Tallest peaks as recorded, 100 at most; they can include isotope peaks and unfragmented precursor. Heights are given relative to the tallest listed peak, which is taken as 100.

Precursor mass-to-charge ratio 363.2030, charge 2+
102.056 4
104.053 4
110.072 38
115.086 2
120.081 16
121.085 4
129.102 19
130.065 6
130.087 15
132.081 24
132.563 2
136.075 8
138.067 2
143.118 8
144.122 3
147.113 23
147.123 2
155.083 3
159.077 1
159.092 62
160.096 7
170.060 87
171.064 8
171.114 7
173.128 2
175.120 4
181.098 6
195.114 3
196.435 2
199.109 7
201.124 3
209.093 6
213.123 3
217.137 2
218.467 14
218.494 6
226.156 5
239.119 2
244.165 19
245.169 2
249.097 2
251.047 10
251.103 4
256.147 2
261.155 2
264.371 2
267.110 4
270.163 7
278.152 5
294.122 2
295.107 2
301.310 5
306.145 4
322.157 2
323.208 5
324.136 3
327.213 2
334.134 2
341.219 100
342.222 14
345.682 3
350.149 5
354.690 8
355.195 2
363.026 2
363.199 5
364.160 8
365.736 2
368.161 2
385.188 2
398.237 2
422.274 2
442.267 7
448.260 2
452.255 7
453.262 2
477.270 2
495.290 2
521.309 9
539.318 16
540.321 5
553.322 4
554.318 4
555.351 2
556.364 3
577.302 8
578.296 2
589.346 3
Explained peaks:
y(1) +K	147.113
y(2) +P	244.165
y(3) +P	341.219
y(4) +G	398.237
y(5) +P	495.290
b(4)	385.188
y(1)-H2O	129.102
y(1)-NH3	130.087
y(2)-H2O	226.156
y(3)-H2O	323.208
precursor-NH3²⁺	354.690
M immonium	104.053
y(2) isotope	245.169
y(3) isotope	342.222
precursor-NH3²⁺ isotope	355.195
Assignment: MVPGPPK [90%] / NAPTPPK as its M+1 isotope [10%]
Modifications: none | Molecular formula: C33H56N8O8S | Share of listed intensity explained: 30% | Bonds covered: 5 of 6 | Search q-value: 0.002 | Protein: Uncharacterized protein (Gm19817, Q3UUS7)

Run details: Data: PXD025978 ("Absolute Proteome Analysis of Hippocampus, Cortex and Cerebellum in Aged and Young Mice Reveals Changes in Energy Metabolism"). Sample origin: Mus musculus. Conditions of this sample: strain: C57BL/10J; extract: SDS lysate, MED FASP LysC and trypsin digest. Proteins were cut into peptides with trypsin. Acquisition: HCD on Q Exactive HF.